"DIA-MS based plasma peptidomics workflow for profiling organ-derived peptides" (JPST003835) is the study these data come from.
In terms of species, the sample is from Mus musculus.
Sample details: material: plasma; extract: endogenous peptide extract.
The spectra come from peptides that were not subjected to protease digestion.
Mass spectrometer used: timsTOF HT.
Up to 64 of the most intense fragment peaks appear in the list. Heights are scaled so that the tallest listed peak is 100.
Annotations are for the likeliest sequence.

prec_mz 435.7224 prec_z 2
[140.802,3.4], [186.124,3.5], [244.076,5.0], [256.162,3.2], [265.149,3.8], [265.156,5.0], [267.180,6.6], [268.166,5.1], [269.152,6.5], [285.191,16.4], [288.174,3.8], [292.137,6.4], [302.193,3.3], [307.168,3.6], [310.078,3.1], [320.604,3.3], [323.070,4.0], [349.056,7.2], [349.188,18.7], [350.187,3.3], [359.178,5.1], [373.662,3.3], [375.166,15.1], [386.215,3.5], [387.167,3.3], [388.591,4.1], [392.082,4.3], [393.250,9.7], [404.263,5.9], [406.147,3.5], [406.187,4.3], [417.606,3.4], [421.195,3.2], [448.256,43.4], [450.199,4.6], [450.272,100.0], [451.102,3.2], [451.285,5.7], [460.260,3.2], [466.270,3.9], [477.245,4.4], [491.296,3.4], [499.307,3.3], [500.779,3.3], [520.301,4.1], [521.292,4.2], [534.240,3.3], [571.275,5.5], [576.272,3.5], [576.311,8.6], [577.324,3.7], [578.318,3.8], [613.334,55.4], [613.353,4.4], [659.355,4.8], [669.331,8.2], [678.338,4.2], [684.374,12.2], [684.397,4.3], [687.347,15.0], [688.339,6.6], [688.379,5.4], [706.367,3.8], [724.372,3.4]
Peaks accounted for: 265.156 (y(2) +VF), 393.250 (y(3) +K), 450.272 (y(4) +G), 613.334 (y(5) +Y), 307.168 (y(5)^2), 684.374 (y(6) +A), 724.372 (y(7)-NH3), 687.347 (b(7)-H2O), 688.339 (b(7)-NH3), 186.124 (int GK), 285.191 (int GKV), 349.188 (int YGK), 448.256 (int YGKV)
Hits:
#1 EGAYGKVF | 99%
Cleavages seen: 5 of 7
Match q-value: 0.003
From protein: Cyclin-dependent kinase 6 (Cdk6, Q64261)
Protein positions: 21-28